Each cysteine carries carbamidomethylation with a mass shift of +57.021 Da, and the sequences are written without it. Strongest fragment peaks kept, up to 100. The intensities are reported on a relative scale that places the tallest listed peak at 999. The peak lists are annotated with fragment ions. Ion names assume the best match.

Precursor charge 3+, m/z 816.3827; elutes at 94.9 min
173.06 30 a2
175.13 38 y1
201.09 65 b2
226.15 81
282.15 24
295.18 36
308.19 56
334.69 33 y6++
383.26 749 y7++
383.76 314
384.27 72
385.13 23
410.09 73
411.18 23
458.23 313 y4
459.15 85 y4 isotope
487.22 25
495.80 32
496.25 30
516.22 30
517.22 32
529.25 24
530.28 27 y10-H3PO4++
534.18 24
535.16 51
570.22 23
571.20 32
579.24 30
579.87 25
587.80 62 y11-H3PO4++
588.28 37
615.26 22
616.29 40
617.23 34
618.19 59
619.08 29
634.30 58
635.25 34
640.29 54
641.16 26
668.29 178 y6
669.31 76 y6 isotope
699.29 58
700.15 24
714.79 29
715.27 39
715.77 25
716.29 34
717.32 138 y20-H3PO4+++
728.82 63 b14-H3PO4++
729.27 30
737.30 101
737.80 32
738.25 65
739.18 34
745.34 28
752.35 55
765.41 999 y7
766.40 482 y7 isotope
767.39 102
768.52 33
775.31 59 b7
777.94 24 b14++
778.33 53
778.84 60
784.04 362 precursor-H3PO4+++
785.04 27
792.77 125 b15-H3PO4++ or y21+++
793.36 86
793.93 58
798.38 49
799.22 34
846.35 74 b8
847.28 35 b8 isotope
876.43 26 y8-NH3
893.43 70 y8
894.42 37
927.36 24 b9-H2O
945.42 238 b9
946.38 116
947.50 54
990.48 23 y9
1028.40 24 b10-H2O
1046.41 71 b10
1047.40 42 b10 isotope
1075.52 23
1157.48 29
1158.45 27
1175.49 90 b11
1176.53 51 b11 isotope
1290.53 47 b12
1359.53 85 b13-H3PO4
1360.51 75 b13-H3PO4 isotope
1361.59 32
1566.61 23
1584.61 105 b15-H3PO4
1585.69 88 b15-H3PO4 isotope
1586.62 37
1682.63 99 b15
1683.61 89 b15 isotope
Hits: {"AETTEKDAVTEDS[Phospho]PQPPLPSVR": "99%"}
Modified residues: phosphorylation on S13
Precursor neutral mass: 2446.126 Da

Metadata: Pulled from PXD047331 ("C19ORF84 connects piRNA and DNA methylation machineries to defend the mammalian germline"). This one is from Mus musculus. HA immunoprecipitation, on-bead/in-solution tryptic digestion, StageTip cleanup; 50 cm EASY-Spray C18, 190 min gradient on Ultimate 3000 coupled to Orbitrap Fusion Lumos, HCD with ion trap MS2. Protein cleavage by trypsin. Measured on Orbitrap Fusion Lumos (HCD). Fragment masses are of low resolution, good to about 0.5 m/z.